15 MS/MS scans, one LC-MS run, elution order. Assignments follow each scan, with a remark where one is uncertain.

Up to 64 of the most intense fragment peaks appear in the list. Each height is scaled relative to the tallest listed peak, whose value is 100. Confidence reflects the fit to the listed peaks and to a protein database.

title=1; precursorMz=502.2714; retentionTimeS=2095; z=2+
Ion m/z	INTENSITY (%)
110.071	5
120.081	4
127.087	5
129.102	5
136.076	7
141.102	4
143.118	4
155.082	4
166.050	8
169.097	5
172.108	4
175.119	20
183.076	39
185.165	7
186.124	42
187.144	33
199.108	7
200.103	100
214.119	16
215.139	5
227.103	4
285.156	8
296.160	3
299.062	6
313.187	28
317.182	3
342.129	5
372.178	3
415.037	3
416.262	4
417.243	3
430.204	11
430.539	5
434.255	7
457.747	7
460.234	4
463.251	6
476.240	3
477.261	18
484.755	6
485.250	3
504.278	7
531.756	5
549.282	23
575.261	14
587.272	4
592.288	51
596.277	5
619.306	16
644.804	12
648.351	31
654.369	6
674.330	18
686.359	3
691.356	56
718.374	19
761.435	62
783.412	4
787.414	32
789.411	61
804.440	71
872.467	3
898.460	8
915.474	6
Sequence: AQLVDMK(+43.01)R
How sure: 90%
Molecular formula: C41H74N14O13S; Intensity explained: 48%; Bonds covered: 5 of 7
Fragment assignments: a2 at 172.108; y1 at 175.119; b2-NH3 at 183.076; b2 at 200.103; b3-NH3 at 296.160; b3 at 313.187; y7-H2O^2 at 457.747; y3-NH3 at 460.234; y3 at 477.261; y4-NH3 at 575.261; y4 at 592.288; y5-NH3 at 674.330; y5 at 691.356; y6-NH3 at 787.414; y6 at 804.440; y7-NH3 at 915.474

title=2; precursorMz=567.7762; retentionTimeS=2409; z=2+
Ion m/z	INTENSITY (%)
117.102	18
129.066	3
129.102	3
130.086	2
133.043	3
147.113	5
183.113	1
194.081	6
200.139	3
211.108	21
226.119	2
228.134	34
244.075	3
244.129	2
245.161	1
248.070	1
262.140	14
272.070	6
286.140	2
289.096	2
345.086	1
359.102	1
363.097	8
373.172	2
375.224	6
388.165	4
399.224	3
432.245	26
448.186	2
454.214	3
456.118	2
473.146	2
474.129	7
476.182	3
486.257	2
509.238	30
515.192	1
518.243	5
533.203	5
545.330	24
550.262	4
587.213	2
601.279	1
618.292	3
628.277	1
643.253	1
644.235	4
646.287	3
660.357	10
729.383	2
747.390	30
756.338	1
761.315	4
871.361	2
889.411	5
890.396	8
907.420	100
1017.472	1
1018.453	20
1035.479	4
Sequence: VQC(+57.02)SDLGLDK
How sure: 99%
Molecular formula: C46H79N13O18S; Intensity explained: 82%; Bonds covered: 9 of 9
Fragment assignments: y1-H2O at 129.102; y1-NH3 at 130.086; immonium C(cam) at 133.043; y1 at 147.113; a2 at 200.139; b2-NH3 at 211.108; b2 at 228.134; y2-H2O at 244.129; internal-C(+57.02)S at 248.070; y2 at 262.140; internal-DLG at 286.140; internal-QC(+57.02) at 289.096; internal-C(+57.02)SD-H2O at 345.086; internal-C(+57.02)SD at 363.097; internal-SDLG at 373.172; y3 at 375.224; b3 at 388.165; internal-DLGL at 399.224; y4 at 432.245; y8^2 at 454.214; internal-C(+57.02)SDL at 476.182; y9-H2O^2 at 509.238; y9^2 at 518.243; y5 at 545.330; y6 at 660.357; y7-H2O at 729.383; y7 at 747.390; y8-H2O at 889.411; y8-NH3 at 890.396; y8 at 907.420; y9-H2O at 1017.472; y9-NH3 at 1018.453; y9 at 1035.479

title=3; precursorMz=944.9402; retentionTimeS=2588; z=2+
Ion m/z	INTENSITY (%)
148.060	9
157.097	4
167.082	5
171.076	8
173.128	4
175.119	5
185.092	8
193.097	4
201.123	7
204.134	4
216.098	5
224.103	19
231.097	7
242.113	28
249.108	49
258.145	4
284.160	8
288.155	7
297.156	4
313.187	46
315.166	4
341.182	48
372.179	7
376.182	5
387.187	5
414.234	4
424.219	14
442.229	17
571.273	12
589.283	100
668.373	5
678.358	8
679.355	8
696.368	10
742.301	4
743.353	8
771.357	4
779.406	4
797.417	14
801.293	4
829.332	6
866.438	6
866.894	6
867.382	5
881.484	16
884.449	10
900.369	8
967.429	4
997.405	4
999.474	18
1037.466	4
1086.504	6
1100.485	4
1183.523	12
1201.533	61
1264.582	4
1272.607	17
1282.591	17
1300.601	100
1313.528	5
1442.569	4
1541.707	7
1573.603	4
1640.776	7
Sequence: VTTVASHTSDSDVPSGVTE
How sure: 99%
Molecular formula: C77H125N21O34; Intensity explained: 75%; Bonds covered: 11 of 18
Fragment assignments: y1 at 148.060; internal-GV at 157.097; internal-PS-H2O at 167.082; a2 at 173.128; internal-PS at 185.092; b2 at 201.123; internal-PSG-H2O at 224.103; y2-H2O at 231.097; internal-PSG at 242.113; y2 at 249.108; internal-VAS at 258.145; b3-H2O at 284.160; internal-VPSG at 341.182; y4-H2O at 387.187; internal-PSGVT at 442.229; y6-H2O at 571.273; y6 at 589.283; a7 at 668.373; b7-H2O at 678.358; b7 at 696.368; b16^2 at 771.357; b8-H2O at 779.406; b8 at 797.417; b9-H2O at 866.438; b9 at 884.449; b10 at 999.474; b11 at 1086.504; b12-H2O at 1183.523; b12 at 1201.533; a13 at 1272.607; b13-H2O at 1282.591; b13 at 1300.601; b16 at 1541.707; b17 at 1640.776

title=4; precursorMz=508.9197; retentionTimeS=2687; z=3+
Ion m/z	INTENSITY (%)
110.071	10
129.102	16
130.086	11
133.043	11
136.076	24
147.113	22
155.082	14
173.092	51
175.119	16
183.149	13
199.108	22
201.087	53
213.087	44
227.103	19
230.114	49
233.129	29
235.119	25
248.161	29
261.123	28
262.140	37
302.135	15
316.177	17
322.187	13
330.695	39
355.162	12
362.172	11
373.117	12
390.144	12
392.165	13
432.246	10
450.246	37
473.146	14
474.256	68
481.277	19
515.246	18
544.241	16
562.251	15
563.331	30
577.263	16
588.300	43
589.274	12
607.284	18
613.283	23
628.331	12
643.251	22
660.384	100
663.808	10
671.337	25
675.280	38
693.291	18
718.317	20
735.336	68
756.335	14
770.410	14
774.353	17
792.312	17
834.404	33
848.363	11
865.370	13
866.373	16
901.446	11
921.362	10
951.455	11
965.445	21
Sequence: HPVGTDEEPLQFR
How sure: 99%
Molecular formula: C67H101N19O22; Intensity explained: 24%; Bonds covered: 7 of 12
Fragment assignments: immonium H at 110.071; y1 at 175.119; b2 at 235.119; b3-H2O at 316.177; y2 at 322.187; y5^2 at 330.695; y3 at 450.246; y4 at 563.331; b6-H2O at 589.274; b6 at 607.284; y5 at 660.384; b7-H2O at 718.317; b8 at 865.370; y7-NH3 at 901.446

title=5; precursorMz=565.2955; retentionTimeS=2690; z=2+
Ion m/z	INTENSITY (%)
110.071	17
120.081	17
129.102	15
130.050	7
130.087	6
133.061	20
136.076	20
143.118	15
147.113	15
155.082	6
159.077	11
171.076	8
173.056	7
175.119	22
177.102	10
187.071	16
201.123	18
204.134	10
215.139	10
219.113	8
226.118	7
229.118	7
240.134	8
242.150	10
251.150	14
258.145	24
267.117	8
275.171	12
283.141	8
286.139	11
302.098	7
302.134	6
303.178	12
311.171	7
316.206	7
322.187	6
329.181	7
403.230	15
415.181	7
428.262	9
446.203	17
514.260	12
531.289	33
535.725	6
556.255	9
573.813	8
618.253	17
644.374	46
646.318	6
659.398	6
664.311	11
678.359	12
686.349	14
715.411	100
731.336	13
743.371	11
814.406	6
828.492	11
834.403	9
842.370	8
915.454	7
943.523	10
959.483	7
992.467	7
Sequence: EGN(+0.98)LAIQQAGK
How sure: 99%
Molecular formula: C47H80N14O18; Intensity explained: 48%; Bonds covered: 9 of 10
Fragment assignments: y1-H2O at 129.102; y1-NH3 at 130.087; y1 at 147.113; a2 at 159.077; internal-GN(+0.98) at 173.056; b2 at 187.071; internal-N(+0.98)L-CO at 201.123; y2 at 204.134; internal-N(+0.98)L at 229.118; internal-IQ at 242.150; y3-NH3 at 258.145; y3 at 275.171; internal-GN(+0.98)L at 286.139; b3 at 302.098; y4 at 403.230; b4 at 415.181; y5-NH3 at 514.260; y5 at 531.289; y6 at 644.374; y7 at 715.411; y8 at 828.492; y9 at 943.523

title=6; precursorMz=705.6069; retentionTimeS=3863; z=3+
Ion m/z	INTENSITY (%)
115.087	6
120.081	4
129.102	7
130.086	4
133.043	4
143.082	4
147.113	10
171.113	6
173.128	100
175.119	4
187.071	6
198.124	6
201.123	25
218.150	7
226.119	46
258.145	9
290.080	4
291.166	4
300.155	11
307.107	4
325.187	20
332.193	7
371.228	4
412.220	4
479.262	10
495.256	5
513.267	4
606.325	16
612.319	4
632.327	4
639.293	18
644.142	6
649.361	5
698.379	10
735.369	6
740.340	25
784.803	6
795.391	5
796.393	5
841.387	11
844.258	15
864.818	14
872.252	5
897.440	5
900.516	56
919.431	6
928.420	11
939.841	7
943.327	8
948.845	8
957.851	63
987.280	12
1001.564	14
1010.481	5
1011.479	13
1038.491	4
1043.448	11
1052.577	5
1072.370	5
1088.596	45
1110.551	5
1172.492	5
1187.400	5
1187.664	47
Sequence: SLGEC(+57.02)C(+57.02)DVEDSTTC(+57.02)FNAK plus a sodium ion in place of a proton (+21.982 Da), site not determined
How sure: 90%
Fragment assignments: immonium F at 120.081; y1-H2O at 129.102; y1-NH3 at 130.086; immonium C(cam) at 133.043; y1 at 147.113; internal-LG at 171.113; a2 at 173.128; internal-GE at 187.071; b2 at 201.123; y2 at 218.150; b3 at 258.145; internal-EC(+57.02) at 290.080; internal-LGE at 300.155; y3 at 332.193; y4 at 479.262; y5 at 639.293; y6 at 740.340; y13^2 at 784.803; y7 at 841.387; b7 at 844.258; y14^2 at 864.818; y8 at 928.420; b8 at 943.327; y16-H2O^2 at 948.845; y16^2 at 957.851; y9 at 1043.448; b9 at 1072.370; y10 at 1172.492; b10 at 1187.400

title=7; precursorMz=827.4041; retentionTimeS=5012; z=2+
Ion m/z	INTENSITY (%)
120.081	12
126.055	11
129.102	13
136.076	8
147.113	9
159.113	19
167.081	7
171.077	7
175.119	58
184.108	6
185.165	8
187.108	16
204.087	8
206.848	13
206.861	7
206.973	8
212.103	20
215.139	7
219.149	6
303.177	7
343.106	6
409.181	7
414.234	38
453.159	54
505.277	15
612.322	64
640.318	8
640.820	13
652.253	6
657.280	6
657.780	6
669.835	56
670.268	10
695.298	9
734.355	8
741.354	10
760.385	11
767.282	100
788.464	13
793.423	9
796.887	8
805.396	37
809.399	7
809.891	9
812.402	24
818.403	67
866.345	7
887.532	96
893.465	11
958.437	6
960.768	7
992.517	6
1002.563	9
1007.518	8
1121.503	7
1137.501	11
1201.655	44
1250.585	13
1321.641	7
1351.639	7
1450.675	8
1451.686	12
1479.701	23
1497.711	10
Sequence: SVEDAQDVSLALTQR with a sodium ion in place of a proton (+21.982 Da) (unlocalised)
How sure: 90%
Fragment assignments: a2 at 159.113; y1 at 175.119; b2 at 187.108; internal-LT at 215.139; y2 at 303.177; internal-ALTQ at 414.234; b4 at 453.159; b6 at 652.253; y12^2 at 669.835; y13^2 at 734.355; b7 at 767.282; y7 at 788.464; precursor-H2O^2 at 818.403; b8 at 866.345; y8 at 887.532; y9 at 1002.563; b11 at 1137.501; y11 at 1201.655; b12 at 1250.585; y12-NH3 at 1321.641; b13 at 1351.639; y13-NH3 at 1450.675; y13-NH3 iso1 at 1451.686; b14 at 1479.701

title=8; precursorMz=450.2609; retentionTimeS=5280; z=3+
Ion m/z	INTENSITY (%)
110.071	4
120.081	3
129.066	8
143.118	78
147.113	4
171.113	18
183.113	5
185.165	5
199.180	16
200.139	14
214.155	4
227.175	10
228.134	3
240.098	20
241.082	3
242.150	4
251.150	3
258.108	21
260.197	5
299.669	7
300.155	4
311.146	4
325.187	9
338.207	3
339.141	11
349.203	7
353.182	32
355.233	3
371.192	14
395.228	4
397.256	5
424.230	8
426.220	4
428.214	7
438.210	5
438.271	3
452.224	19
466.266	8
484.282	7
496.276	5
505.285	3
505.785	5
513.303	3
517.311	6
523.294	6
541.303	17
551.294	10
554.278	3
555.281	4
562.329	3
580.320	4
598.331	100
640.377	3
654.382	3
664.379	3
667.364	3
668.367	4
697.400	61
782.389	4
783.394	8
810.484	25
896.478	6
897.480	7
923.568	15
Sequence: NLLLLDLQHNR
How sure: 55%
Fragment assignments: immonium H at 110.071; a2 at 200.139; b2 at 228.134; y3 at 426.220; y4 at 554.278; y5 at 667.364; y6 at 782.389

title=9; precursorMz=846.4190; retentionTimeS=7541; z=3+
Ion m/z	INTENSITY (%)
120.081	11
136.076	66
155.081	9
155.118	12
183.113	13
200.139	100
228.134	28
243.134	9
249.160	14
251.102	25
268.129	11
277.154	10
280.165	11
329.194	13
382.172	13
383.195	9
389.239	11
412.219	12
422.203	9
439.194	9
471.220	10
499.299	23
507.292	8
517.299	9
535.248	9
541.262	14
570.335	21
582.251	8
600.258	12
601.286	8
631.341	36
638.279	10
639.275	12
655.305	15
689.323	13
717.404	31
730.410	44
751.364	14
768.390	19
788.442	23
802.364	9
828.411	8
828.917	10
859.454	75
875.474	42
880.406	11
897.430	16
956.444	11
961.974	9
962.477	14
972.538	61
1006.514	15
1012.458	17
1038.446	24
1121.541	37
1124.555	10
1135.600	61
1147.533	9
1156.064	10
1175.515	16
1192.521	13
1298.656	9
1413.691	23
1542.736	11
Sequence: NIPTVNENLEN(+0.98)YYLEVNQLEK
How sure: 98%
Molecular formula: C112H173N27O40; Intensity explained: 55%; Bonds covered: 13 of 20
Fragment assignments: immonium Y at 136.076; a2 at 200.139; b2 at 228.134; internal-LE at 243.134; internal-YL-CO at 249.160; internal-YL at 277.154; y3 at 389.239; internal-PTVN at 412.219; internal-NENL at 471.220; b5-H2O at 507.292; y4 at 517.299; internal-PTVNE at 541.262; y5 at 631.341; internal-PTVNEN at 655.305; y6 at 730.410; b7-NH3 at 751.364; b7 at 768.390; y13^2 at 828.411; y13^2 iso1 at 828.917; y7 at 859.454; y8 at 972.538; b10 at 1124.555; y9 at 1135.600; y10 at 1298.656; y11 at 1413.691; y12 at 1542.736

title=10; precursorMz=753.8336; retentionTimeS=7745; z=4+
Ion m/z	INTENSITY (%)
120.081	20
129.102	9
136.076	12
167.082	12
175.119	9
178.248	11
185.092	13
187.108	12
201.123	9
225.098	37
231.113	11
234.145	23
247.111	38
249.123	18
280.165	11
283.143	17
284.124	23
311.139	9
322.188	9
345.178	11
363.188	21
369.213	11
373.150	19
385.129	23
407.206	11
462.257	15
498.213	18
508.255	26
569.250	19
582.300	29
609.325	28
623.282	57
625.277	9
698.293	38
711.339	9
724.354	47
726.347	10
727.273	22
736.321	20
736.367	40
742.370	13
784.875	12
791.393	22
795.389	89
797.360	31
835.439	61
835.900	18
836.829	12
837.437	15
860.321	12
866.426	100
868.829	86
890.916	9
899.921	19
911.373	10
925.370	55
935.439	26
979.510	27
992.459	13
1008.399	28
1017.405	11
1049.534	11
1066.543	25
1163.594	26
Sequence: SHC(+57.02)IAEVENDEM(+15.99)PADLPSLAADFVESK with a sodium ion in place of a proton (+21.982 Da) (unlocalised)
How sure: 85%
Fragment assignments: immonium F at 120.081; y1-H2O at 129.102; internal-PS-H2O at 167.082; internal-PS at 185.092; internal-SL at 201.123; b2 at 225.098; y2 at 234.145; internal-PAD at 284.124; y3-H2O at 345.178; y3 at 363.188; internal-PSLA at 369.213; b3 at 385.129; y4 at 462.257; b4 at 498.213; b5 at 569.250; y11^2 at 582.300; y5 at 609.325; b6 at 698.293; y6 at 724.354; b12^2 at 727.273; y7 at 795.389; b7 at 797.360; b15-NH3^2 at 860.321; y8 at 866.426; b15^2 at 868.829; b16^2 at 925.370; y9 at 979.510; b18-H2O^2 at 1008.399; b18^2 at 1017.405; y10 at 1066.543; y11 at 1163.594

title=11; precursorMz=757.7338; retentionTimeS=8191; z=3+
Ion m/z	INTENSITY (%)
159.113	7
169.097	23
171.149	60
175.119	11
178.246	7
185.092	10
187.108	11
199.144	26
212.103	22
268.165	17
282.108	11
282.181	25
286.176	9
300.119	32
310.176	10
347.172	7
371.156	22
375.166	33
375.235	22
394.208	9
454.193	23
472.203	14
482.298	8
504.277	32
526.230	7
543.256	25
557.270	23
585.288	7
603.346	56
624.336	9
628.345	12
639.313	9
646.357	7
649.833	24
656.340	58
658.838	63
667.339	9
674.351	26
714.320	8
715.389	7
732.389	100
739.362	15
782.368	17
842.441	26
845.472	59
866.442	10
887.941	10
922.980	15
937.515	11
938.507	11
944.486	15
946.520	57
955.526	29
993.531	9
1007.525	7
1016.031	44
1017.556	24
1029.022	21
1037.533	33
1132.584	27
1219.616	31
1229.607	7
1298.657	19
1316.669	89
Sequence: VSLPNYPAIPSDATLEVQ(+0.98)SLR
How sure: 99%
Molecular formula: C101H163N25O34; Intensity explained: 71%; Bonds covered: 14 of 20
Fragment assignments: a2 at 159.113; b2-H2O at 169.097; y1 at 175.119; internal-PS at 185.092; b2 at 187.108; internal-PN at 212.103; internal-ATL-H2O at 268.165; internal-PSD-H2O at 282.108; b3-H2O at 282.181; internal-ATL at 286.176; internal-PSD at 300.119; internal-PSDA at 371.156; internal-PNY at 375.166; y3 at 375.235; internal-PSDAT at 472.203; y4 at 504.277; internal-PNYPA at 543.256; internal-PSDATL at 585.288; y5 at 603.346; a6 at 646.357; y12-H2O^2 at 649.833; b6-H2O at 656.340; y12^2 at 658.838; b6 at 674.351; y6 at 732.389; b8 at 842.441; y7 at 845.472; b9-H2O at 937.515; b9-NH3 at 938.507; y8 at 946.520; b9 at 955.526; y9 at 1017.556; y10 at 1132.584; y11 at 1219.616; y12-H2O at 1298.657; y12 at 1316.669

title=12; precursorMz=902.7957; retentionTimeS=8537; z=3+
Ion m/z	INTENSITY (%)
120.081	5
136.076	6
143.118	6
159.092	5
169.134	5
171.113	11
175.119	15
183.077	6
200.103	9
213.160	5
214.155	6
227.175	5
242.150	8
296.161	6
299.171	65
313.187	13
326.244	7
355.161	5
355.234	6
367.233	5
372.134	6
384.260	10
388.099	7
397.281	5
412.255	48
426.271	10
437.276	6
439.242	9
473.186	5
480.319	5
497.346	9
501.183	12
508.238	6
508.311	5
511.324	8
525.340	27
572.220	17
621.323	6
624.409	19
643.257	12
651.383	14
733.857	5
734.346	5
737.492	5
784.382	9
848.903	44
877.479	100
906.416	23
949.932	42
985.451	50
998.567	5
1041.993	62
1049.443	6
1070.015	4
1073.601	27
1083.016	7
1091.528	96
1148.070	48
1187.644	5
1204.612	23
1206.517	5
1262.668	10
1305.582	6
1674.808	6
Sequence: VAQLIVIASDETPC(+57.02)NPVPESYLIR, carrying a sodium ion in place of a proton (+21.982 Da) at an undetermined site
How sure: 90%
Fragment assignments: immonium Y at 136.076; a2 at 143.118; b2 at 171.113; y1 at 175.119; internal-AQ at 200.103; internal-IV at 213.160; internal-QL-CO at 214.155; internal-LI at 227.175; internal-QL at 242.150; b3 at 299.171; internal-AQL at 313.187; internal-LIV at 326.244; internal-QLI at 355.234; internal-PC(+57.02)N at 372.134; y3-NH3 at 384.260; internal-IVIA at 397.281; b4 at 412.255; internal-AQLI at 426.271; y7^2 at 439.242; a5 at 497.346; b5-NH3 at 508.311; b5 at 525.340; b6 at 624.409; y5 at 651.383; b7 at 737.492; y7 at 877.479; y15^2 at 906.416; y16^2 at 949.932; y17^2 at 985.451; y18^2 at 1041.993; y9 at 1073.601; y19-NH3^2 at 1083.016; y19^2 at 1091.528; y20^2 at 1148.070; y10 at 1187.644; y21^2 at 1204.612; b12 at 1262.668; y14 at 1674.808

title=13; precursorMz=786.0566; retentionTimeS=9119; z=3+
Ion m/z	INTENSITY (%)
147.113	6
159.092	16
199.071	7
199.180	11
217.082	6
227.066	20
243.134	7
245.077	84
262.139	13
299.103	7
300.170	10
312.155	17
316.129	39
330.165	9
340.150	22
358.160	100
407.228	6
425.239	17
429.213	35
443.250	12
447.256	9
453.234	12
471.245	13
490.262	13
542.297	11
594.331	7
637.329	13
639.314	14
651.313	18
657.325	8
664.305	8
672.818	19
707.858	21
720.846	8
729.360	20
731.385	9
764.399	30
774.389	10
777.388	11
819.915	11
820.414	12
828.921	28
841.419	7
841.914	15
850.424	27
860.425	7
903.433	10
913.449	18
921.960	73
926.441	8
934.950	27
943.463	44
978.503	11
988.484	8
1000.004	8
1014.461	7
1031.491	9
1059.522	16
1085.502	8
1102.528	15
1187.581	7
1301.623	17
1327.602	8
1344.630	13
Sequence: EDLIWELLNQAQEHFGK(+43.01)DK
How sure: 85%
Molecular formula: C105H158N28O34; Intensity explained: 67%; Bonds covered: 14 of 18
Fragment assignments: y1 at 147.113; immonium W at 159.092; a2 at 217.082; b2-H2O at 227.066; internal-EL at 243.134; b2 at 245.077; y2 at 262.139; internal-IW at 300.170; internal-WE at 316.129; a3 at 330.165; b3-H2O at 340.150; b3 at 358.160; internal-IWE at 429.213; a4 at 443.250; b4-H2O at 453.234; b4 at 471.245; y4 at 490.262; internal-LIWE at 542.297; y5 at 637.329; b5-H2O at 639.314; b5 at 657.325; y11-NH3^2 at 664.305; y11^2 at 672.818; y12-NH3^2 at 720.846; y12^2 at 729.360; y6 at 774.389; y13-NH3^2 at 777.388; y14-H2O^2 at 841.419; y14-NH3^2 at 841.914; y14^2 at 850.424; b14^2 at 860.425; y7 at 903.433; y15-NH3^2 at 934.950; y15^2 at 943.463; y16^2 at 1000.004; y8-NH3 at 1014.461; y8 at 1031.491; y9-NH3 at 1085.502; y9 at 1102.528; y11-NH3 at 1327.602; y11 at 1344.630

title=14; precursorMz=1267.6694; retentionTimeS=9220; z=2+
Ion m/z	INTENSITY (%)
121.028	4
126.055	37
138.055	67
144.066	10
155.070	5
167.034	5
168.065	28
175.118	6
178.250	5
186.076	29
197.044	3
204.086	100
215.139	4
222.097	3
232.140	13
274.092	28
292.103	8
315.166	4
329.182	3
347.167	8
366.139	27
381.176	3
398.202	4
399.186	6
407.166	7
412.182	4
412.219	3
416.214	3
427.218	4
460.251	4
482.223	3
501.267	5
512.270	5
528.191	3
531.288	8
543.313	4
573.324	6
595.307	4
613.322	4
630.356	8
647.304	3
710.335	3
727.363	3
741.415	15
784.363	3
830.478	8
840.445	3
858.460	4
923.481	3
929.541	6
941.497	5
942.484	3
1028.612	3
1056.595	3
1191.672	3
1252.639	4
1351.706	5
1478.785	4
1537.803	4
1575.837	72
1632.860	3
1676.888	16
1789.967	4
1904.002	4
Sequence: no confident match

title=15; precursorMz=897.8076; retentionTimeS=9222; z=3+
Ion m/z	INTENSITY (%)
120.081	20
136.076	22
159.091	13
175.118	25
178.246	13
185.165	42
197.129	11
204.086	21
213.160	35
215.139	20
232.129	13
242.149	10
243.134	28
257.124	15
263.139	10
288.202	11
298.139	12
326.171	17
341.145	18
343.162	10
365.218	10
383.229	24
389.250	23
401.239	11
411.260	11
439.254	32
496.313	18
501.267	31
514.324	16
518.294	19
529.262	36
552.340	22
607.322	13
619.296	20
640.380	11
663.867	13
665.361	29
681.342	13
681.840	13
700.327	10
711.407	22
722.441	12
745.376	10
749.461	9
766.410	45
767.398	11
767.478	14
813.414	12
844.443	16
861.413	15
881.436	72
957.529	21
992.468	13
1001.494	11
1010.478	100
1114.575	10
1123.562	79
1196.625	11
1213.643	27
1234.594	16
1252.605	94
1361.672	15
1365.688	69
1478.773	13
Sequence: VISTITNN(+0.98)IQQIIEIEDTFETLR
How sure: 70%
Not ruled out: VISTITN(+0.98)NIQQIIEIEDTFETLR, 25%
The fragments leave the site open.
Fragment assignments (best match): immonium F at 120.081; y1 at 175.118; a2 at 185.165; internal-TI-H2O at 197.129; b2 at 213.160; internal-TI at 215.139; internal-IQ at 242.149; internal-IE at 243.134; internal-QQ at 257.124; y2 at 288.202; internal-NN(+0.98)I at 343.162; b4-H2O at 383.229; y3 at 389.250; b4 at 401.239; b5-H2O at 496.313; y4-NH3 at 501.267; b5 at 514.324; y4 at 518.294; y5 at 665.361; b7-H2O at 711.407; y6 at 766.410; b8 at 844.443; y7 at 881.436; b9 at 957.529; y8-H2O at 992.468; y8 at 1010.478; y9 at 1123.562; y20^2 at 1196.625; b11 at 1213.643; y10-H2O at 1234.594; y10 at 1252.605; y11 at 1365.688; y12 at 1478.773

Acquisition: The origin of the sample is Homo sapiens. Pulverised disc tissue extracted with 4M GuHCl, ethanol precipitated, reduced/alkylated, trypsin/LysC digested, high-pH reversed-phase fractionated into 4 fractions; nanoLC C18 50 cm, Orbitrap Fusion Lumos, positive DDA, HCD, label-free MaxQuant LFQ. Recorded for this sample: material: intervertebral disc; extract: 4M guanidine hydrochloride extract, tryptic peptides; fraction: high pH reversed-phase fraction 2. Proteolysis was carried out with trypsin. Note that the data were acquired on Orbitrap Fusion Lumos with HCD fragmentation.